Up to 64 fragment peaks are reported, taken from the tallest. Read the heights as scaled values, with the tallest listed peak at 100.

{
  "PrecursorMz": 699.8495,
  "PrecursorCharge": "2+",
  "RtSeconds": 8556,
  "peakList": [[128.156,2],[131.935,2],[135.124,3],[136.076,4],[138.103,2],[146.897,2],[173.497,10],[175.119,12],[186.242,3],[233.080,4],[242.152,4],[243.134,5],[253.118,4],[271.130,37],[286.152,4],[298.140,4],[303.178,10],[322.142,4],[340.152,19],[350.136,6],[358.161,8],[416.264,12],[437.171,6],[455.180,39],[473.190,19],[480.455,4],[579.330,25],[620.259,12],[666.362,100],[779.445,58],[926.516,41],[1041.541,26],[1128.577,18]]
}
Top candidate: (+27.99)-ELSDFISYLQR, probability 0.90
Modifications: formylation on the N-terminus
Calculated monoisotopic mass: 1397.6827 Da
Mass error: +1.3 ppm
Matched intensity: 91%
Cleavages seen: 9 of 10
Order not fixed by the main ion series: E1-L2
Peak assignments: y5+ = 666.362 | y6+ = 779.445 | y7+ = 926.516 | b4-H2O+ = 455.180 | b2+ = 271.130 | y8+ = 1041.541 | y4+ = 579.330 | b4+ = 473.190 | b3-H2O+ = 340.152 | y9+ = 1128.577 | b5+ = 620.259 | y3+ = 416.264 | y1+ = 175.119 | y2+ = 303.178 | b3+ = 358.161 | internal SDF = 350.136 | a2+ = 243.134 | b2-H2O+ = 253.118 | y2-NH3+ = 286.152 | immonium Y = 136.076 | internal LQ = 242.152

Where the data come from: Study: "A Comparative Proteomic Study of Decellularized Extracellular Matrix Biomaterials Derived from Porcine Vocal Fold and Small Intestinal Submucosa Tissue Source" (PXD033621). The specimen is from Sus scrofa. The study compares the proteomes of decellularized extracellular matrix (dECM) biomaterials from two porcine tissue sources. Native vocal fold tissue, vocal fold dECM, and a commercial small intestinal submucosa dECM were each analysed in six runs. Recorded for this sample: material: vocal fold; treatment: decellularized. Protease for the digest: trypsin. Measured on Orbitrap Fusion.